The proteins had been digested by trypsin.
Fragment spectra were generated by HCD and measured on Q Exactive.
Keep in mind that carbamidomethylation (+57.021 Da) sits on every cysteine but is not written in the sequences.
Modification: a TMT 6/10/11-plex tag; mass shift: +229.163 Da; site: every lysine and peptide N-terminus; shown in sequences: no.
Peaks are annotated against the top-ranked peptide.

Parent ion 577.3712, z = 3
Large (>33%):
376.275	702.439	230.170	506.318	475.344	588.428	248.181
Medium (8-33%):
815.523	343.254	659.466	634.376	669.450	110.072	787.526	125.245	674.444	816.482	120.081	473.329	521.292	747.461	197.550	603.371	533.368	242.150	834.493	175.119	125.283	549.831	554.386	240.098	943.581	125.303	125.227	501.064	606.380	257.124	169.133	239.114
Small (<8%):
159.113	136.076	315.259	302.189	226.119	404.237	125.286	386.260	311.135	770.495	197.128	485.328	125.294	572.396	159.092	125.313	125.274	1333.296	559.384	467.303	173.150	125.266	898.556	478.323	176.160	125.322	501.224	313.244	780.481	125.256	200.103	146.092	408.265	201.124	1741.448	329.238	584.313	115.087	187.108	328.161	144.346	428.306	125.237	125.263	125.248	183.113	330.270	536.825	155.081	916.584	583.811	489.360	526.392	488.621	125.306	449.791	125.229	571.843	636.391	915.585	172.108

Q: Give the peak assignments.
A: 376.275 = y1 +K, 475.344 = y2 +V, 588.428 = y3 +L, 659.466 = y4 +A, 787.526 = y5 +Q, 915.585 = y6 +Q, 343.254 = b1 +L, 506.318 = b2 +Y, 603.371 = b3 +P, 702.439 = b4 +V, 815.523 = b5 +I, 943.581 = b6 +Q, 770.495 = y5-17, 898.556 = y6-17, 315.259 = a1, 478.323 = a2, 674.444 = a4, 169.133 = int PV-28, 172.108 = int QA-28, 197.128 = int PV, 200.103 = int QA, 242.150 = int IQ, 257.124 = int QQ, 328.161 = int QQA, 136.076 = immonium Y, 230.170 = whole tag, 916.584 = y6 isotope

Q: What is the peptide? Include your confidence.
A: LYPVIQQALVK, probability 99%

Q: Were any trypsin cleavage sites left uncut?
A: There are none.

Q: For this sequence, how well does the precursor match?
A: With a calculated m/z of 577.3709, the error comes to +0.6 ppm.

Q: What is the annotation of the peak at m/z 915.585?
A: At m/z 915.585: y6, corresponding to the last 6 residues (QQALVK), charge 1+.